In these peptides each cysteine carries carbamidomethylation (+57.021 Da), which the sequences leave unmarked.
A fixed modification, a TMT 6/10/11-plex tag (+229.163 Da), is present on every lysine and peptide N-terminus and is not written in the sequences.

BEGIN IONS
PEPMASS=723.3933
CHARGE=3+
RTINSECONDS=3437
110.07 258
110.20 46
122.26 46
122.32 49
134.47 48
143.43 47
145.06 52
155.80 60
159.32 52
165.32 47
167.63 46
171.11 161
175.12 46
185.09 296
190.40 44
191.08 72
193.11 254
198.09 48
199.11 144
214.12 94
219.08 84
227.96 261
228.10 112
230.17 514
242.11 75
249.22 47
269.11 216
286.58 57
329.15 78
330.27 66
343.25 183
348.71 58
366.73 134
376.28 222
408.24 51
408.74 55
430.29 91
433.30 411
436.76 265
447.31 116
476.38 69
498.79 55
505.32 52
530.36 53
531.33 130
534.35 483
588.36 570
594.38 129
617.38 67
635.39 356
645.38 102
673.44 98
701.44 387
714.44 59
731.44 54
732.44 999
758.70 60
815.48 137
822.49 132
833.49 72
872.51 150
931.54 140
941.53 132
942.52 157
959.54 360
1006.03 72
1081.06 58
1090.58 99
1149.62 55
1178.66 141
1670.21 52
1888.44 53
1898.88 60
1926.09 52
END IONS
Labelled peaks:
376.28 y1 +K
433.30 y2 +G
534.35 y3 +T
635.39 y4 +T
732.44 y5 +P
366.73 y5^2
833.49 y6 +T
343.25 b1 +L
430.29 b2 +S
531.33 b3 +T
588.36 b4 +G
701.44 b5 +L
815.48 b6 +N
872.51 b7 +G
959.54 b8 +S
1090.58 b9 +M
617.38 y4-H2O
714.44 y5-H2O
408.24 y6-H2O^2
941.53 b8-H2O
673.44 a5
931.54 a8
145.06 int GS
171.11 int GL
191.08 int SM-CO
199.11 int TP
219.08 int SM
230.17 cleaved tag
942.52 b8-H2O+i
Rank 1: LSTGLNGSMSGTTPTTGK (confidence 0.99)
Modifications: only the fixed ones
Elemental formula: C85[13C]8H160N22[15N]2O32S
Explained intensity: 61%
Cleavages seen: 15 of 17
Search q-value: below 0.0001
Organism: Drosophila melanogaster
Measured neutral mass: 2167.158 Da

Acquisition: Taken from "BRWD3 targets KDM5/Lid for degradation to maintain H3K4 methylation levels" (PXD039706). The analysed material came from Drosophila melanogaster. Sample details: material: embryos; time: 18-24 h after egg laying; extract: anti-HA immunoprecipitation; mixed conditions: BRWD3-HA IP and Oregon-R control IP, 3 replicates each. The sample was digested using trypsin. For these measurements the instrument was Orbitrap Fusion and fragmentation was done by HCD.